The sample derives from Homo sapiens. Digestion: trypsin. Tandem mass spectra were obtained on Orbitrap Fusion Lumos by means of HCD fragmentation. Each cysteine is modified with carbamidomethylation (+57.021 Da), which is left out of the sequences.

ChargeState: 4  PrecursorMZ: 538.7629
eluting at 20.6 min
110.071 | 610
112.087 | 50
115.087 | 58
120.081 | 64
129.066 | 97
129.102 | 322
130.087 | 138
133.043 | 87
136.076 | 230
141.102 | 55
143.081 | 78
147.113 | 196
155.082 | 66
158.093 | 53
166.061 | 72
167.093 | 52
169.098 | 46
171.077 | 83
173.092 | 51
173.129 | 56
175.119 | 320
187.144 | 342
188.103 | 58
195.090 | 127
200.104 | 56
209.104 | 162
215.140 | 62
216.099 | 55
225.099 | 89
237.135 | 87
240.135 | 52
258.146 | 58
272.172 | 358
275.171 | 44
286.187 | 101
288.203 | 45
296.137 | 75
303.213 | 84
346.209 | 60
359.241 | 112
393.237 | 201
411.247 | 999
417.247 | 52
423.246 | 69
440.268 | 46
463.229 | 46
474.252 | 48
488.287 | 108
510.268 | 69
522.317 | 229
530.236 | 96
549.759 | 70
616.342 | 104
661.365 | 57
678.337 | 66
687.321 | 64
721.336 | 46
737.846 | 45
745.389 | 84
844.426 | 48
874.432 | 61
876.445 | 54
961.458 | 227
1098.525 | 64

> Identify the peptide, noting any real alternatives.
TLAHSPATSSTHSEEGAEAIR, probability 0.99

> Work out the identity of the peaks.
H immonium = 110.071 | R-17 immonium = 112.087 | y1-17 = 158.093 | y1 = 175.119 | a2 = 187.144 | b2 = 215.140 | y2 = 288.203 | int. AHS = 296.137 | y3 = 359.241 | y4 = 488.287 | b5 = 510.268 | y10^2+ = 549.759 | y6 = 616.342 | y13^2+ = 687.321 | y14^2+ = 737.846 | y7 = 745.389 | y8 = 874.432 | y9 = 961.458 | y10 = 1098.525

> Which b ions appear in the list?
b2 and b5.

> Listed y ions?
y1, y2, y3, y4, y6, y7, y8, y9, y10, y13 and y14.